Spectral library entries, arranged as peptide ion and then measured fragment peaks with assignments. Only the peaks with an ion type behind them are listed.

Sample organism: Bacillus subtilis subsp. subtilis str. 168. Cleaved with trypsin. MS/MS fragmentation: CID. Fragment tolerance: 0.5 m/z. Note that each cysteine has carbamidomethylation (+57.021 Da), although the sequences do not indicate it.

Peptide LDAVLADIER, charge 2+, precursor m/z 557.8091
886.59 : 23 "y8+"
815.59 : 14 "y7+"
811.56 : 5 "b8+"
716.45 : 100 "y6+"
603.37 : 69 "y5+"
583.35 : 12 "b6+"
548.65 : 21 "precursor-H2O++"
532.33 : 23 "y4+"
513.29 : 4 "b5+ M+1"
512.28 : 31 "b5+"
494.34 : 5 "b5-H2O+"
417.39 : 7 "y3+"
399.27 : 25 "b4+"
371.25 : 16 "a4+"
300.12 : 19 "b3+"
286.21 : 6 "y2-H2O+"
229.12 : 8 "b2+"
Confidence: 99%

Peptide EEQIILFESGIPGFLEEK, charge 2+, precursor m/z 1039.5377
1466.84 : 3 "y13+ M+1"
1465.95 : 8 "y13+"
1353.85 : 4 "y12+ M+1"
1352.74 : 10 "y12+"
1260.76 : 19 "b11+ M+1"
1259.71 : 72 "b11+"
1241.70 : 5 "b11-H2O+"
1205.74 : 8 "y11+"
1146.76 : 6 "b10+"
1128.58 : 5 "b10-H2O+"
1089.70 : 6 "b9+"
1076.67 : 7 "y10+"
1002.55 : 9 "b8+"
990.62 : 4 "y9+ M+1"
989.63 : 10 "y9+"
932.70 : 3 "y8+"
820.46 : 30 "y7+ M+1"
819.50 : 100 "y7+"
726.48 : 4 "b6+"
708.58 : 3 "b6-H2O+"
595.30 : 7 "b5-H2O+"
518.25 : 4 "y4+"
482.24 : 17 "b4-H2O+"
Confidence: 99%

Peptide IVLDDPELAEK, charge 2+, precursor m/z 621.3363
1128.70 : 3 "y10+"
1029.52 : 100 "y9+"
966.50 : 3 "b9+"
916.44 : 29 "y8+"
895.42 : 3 "b8+"
801.47 : 12 "y7+"
686.42 : 18 "y6+"
556.30 : 10 "b5+"
515.29 : 14 "y9++"
460.33 : 2 "y4+"
441.35 : 3 "b4+"
347.08 : 3 "y3+"
326.23 : 4 "b3+"
213.06 : 12 "b2+"
185.17 : 6 "a2+"
Confidence: 99%